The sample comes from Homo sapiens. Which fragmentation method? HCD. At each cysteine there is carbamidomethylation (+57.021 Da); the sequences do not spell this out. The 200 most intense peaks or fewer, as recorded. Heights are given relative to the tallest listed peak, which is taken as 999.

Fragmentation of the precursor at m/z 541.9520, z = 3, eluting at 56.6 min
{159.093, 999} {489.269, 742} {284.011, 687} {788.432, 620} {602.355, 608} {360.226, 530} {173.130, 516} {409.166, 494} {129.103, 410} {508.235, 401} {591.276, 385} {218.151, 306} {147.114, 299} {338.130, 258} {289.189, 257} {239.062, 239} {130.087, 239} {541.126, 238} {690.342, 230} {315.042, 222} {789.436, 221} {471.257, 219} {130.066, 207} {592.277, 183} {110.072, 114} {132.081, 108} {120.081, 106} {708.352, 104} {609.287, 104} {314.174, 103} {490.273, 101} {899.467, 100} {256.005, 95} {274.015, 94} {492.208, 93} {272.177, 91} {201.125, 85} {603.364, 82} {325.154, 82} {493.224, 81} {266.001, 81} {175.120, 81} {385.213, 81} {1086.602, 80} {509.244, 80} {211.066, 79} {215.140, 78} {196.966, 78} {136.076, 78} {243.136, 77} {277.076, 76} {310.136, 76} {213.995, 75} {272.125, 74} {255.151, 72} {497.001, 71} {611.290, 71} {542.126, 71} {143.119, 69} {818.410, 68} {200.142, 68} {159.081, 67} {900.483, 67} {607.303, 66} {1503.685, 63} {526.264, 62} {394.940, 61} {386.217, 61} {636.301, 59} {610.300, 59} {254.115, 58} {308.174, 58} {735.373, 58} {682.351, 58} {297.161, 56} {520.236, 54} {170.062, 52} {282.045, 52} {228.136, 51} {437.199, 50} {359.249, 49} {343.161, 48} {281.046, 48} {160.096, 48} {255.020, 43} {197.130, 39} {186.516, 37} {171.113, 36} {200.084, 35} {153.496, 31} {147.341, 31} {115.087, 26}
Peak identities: 147.114 = y1 +K; 218.151 = y2 +A; 289.189 = y3 +A; 360.226 = y4 +A; 489.269 = y5 +E; 602.355 = y6 +L; 788.432 = y7 +W; 1086.602 = y10 +AVQ; 609.287 = b5; 708.352 = b6 +V; 129.103 = y1-H2O; 130.087 = y1-NH3; 200.142 = y2-H2O; 201.125 = y2-NH3; 471.257 = y5-H2O; 899.467 = y8-NH3; 520.236 = b4-H2O; 591.276 = b5-H2O; 690.342 = b6-H2O; 818.410 = b7-H2O; 143.119 = VA-CO internal; 171.113 = VA internal; 215.140 = LE-CO internal; 228.136 = VQ internal; 243.136 = LE internal; 254.115 = EAA-H2O internal; 272.125 = EAA internal; 308.174 = HVA internal; 314.174 = LEA internal; 343.161 = EAAA internal; 385.213 = LEAA internal; 110.072 = imm H; 159.093 = imm W; 160.096 = imm W M+1; 490.273 = y5 M+1; 592.277 = b5-H2O M+1; 603.364 = y6 M+1; 789.436 = y7 M+1
Candidate: [Acetyl]-VCHVAVQWLEAAAK [confident]
PTMs: acetylation on the N-terminus; Elemental formula: C73H114N20O20S; Theoretical neutral mass: 1622.8239 Da; Mass error: +6.3 ppm; Intensity explained: 56%; Bonds covered: 10 of 13; Protein match: Kelch repeat and BTB domain-containing protein 7 (KBTBD7, Q8WVZ9); Observed mass: 1622.834 Da